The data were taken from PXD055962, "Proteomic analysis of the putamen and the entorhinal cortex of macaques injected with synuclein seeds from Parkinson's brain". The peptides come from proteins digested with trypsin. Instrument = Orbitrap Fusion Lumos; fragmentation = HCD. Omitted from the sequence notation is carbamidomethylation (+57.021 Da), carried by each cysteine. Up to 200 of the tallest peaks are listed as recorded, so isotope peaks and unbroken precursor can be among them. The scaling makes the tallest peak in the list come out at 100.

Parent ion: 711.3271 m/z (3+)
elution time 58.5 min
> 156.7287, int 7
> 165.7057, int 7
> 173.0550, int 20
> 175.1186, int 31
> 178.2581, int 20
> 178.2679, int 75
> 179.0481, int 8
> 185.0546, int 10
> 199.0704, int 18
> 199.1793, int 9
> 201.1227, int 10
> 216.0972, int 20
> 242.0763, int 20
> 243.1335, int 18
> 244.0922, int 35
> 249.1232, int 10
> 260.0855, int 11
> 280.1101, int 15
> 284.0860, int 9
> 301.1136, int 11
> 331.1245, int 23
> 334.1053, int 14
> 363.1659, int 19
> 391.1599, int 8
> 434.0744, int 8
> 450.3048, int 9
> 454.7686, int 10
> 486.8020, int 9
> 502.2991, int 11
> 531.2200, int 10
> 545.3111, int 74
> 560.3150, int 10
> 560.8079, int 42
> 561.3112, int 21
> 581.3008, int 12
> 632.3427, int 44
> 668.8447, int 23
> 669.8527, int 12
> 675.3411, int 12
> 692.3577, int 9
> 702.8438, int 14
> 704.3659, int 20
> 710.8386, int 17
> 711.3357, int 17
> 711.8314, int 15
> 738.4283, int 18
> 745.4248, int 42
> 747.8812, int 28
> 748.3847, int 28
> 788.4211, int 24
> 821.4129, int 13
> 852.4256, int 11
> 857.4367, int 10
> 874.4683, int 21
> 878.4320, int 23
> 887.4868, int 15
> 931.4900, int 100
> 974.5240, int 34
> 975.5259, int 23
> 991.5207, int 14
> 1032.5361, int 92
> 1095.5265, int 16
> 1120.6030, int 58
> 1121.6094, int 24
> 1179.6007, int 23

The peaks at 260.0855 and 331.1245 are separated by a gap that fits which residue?
Delta = 71.0390; match: alanine (A) (residue mass 71.0371).

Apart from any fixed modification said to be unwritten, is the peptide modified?
No, there is none to report.

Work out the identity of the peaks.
[(175.1186, "y1"), (502.2991, "y4"), (738.4283, "y6"), (454.7686, "y8(2+)"), (1120.6030, "y10"), (560.8079, "y10(2+)"), (668.8447, "y12(2+)"), (704.3659, "y13(2+)"), (747.8812, "y14(2+)"), (821.4129, "y15(2+)"), (260.0855, "b3"), (331.1245, "b4"), (185.0546, "b2-H2O"), (242.0763, "b3-H2O"), (216.0972, "SGA internal"), (561.3112, "y10(2+) M+1"), (748.3847, "y14(2+) M+1"), (1121.6094, "y10 M+1")]

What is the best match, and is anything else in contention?
DSGACFSASEPDAVHVVLDR
How sure: high

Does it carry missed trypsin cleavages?
No, none.

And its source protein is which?
Glutamine amidotransferase-like class 1 domain-containing protein 1 (GATD1, A0A096MPZ6, Papio anubis), residues 175 to 194.

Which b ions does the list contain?
b3 and b4.

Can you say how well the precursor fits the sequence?
The calculated m/z comes out at 711.3286, for an error of -2.1 ppm.